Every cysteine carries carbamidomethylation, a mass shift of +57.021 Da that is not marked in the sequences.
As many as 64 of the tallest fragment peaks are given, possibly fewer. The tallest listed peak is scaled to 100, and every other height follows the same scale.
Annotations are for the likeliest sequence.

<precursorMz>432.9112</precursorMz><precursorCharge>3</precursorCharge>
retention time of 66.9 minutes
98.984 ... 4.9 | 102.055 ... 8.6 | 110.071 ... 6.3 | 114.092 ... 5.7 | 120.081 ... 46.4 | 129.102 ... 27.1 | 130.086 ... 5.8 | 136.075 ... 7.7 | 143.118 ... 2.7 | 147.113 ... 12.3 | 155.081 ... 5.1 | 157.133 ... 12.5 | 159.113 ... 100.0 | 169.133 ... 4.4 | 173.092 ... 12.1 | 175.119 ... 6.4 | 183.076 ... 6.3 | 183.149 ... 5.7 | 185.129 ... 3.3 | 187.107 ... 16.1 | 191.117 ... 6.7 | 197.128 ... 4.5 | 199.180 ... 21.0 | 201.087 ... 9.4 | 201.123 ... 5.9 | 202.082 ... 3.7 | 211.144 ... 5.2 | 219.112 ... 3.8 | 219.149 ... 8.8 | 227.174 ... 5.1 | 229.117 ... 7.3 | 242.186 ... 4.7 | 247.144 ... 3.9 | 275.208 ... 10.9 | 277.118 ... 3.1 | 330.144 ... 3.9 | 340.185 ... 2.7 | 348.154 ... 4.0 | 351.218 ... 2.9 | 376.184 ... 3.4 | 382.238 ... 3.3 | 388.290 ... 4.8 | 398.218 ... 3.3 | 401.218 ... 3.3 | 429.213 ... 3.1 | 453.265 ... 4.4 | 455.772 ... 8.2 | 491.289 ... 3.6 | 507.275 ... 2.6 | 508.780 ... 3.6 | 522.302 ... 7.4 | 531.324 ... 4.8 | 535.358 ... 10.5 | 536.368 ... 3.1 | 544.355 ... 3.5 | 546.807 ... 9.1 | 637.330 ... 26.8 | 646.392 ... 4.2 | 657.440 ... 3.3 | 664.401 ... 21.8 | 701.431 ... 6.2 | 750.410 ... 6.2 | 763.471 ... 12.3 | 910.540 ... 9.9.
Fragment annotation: 147.113 is y1 | 275.208 is y2 | 388.290 is y3 | 535.358 is y4 | 664.401 is y5 | 763.471 is y6 | 382.238 is y6++ | 910.540 is y7 | 455.772 is y7++ | 491.289 is y8++ | 187.107 is b2 | 129.102 is y1-H2O | 130.086 is y1-NH3 | 646.392 is y5-H2O | 546.807 is y9-H2O++ | 159.113 is a2 | 173.092 is internal-EA-CO | 183.076 is internal-EA-H2O | 191.117 is internal-AF-CO | 201.087 is internal-EA | 201.123 is internal-VE-CO | 219.112 is internal-AF | 219.149 is internal-FV-CO | 229.117 is internal-VE | 242.186 is internal-IK | 247.144 is internal-FV | 277.118 is internal-EF | 330.144 is internal-EAF-H2O | 348.154 is internal-EAF | 376.184 is internal-FVE | 102.055 is E immonium | 120.081 is F immonium
Sequence: SVEAFVEFIKK
P(correct): 0.99
Mods: none | Elemental formula: C62H97N13O17 | Error: -0.6 ppm | Intensity explained: 68% | Bond coverage: 9 of 10 | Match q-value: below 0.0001 | Residues whose order the peaks leave open: S1-V2

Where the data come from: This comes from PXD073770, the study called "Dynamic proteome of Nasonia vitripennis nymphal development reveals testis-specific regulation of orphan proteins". Species sampled: Nasonia vitripennis. Proteolysis was carried out with trypsin. Instrument: Q Exactive HF.